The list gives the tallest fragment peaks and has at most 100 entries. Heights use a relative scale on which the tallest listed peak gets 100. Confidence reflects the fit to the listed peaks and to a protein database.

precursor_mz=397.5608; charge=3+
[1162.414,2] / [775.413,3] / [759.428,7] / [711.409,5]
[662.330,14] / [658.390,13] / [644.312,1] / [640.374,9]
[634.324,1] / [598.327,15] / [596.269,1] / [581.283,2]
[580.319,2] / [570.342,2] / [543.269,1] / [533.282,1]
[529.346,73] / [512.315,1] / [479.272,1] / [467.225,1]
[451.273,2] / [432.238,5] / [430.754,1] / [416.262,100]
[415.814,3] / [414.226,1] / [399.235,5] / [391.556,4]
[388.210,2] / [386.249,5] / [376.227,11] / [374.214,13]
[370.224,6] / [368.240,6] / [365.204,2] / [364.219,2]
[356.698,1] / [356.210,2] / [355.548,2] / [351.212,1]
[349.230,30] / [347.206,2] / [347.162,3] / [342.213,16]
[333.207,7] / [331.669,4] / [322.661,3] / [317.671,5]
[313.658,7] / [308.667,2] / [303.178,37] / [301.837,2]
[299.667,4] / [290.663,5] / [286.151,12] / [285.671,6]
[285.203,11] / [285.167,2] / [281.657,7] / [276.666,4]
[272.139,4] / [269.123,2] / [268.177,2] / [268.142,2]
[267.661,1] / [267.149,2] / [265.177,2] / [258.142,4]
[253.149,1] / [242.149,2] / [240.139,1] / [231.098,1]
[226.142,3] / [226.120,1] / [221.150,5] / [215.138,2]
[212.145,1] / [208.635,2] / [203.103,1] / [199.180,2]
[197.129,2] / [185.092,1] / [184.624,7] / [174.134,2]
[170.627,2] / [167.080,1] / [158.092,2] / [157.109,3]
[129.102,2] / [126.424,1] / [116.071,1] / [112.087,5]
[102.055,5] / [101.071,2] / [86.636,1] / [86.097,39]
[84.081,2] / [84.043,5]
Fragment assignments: 303.18 y2, 416.26 y3, 208.64 y3(2+), 529.35 y4, 265.18 y4(2+), 658.39 y5, 759.43 y6, 285.20 b2, 432.24 b3, 533.28 b4, 267.15 b4(2+), 662.33 b5, 331.67 b5(2+), 775.41 b6, 388.21 b6(2+), 157.11 y1-18, 158.09 y1-17, 285.17 y2-18, 286.15 y2-17, 399.24 y3-17, 512.32 y4-17, 640.37 y5-18, 268.18 b2-17, 368.24 b3-64, 414.23 b3-18, 258.14 b4-18(2+), 598.33 b5-64, 644.31 b5-18, 322.66 b5-18(2+), 376.23 p-64(3+), 391.56 p-18(3+), 203.10 int(TE-28), 231.10 int(TE), 242.15 int(IQ), 84.08 imm(K-17), 86.10 imm(L/I), 101.07 imm(Q), 102.06 imm(E), 112.09 imm(R-17)
Best match: RKM[Oxidation]TEIIQR
Match confidence: high, 99%
Close rivals: n/a
Modifications: oxidation on M3 | Intensity explained: 66% | Backbone bonds with an ion: 6 of 8 | Protein match: Small ribosomal subunit protein eS1 (RPS1, A0A8S8ZXF1) | Protein positions: 166-174 | Protein's organism: Sordaria macrospora | Neutral mass: 1189.661 Da | Residues the ladder does not order: R1-K2, Q8-R9

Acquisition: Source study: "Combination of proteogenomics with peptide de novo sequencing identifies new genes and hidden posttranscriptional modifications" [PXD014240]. Species: Sordaria macrospora. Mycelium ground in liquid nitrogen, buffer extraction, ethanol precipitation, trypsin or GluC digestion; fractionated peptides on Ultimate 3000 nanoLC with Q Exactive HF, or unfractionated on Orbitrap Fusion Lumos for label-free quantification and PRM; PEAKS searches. Recorded for this sample: strain: R19027 (wild type); genotype: wild type; genome: PRJNA391581; material: mycelium; time: 7 days; medium: BMM liquid medium; method: trypsin digestion, pH 8. Peptides were generated by digestion with trypsin.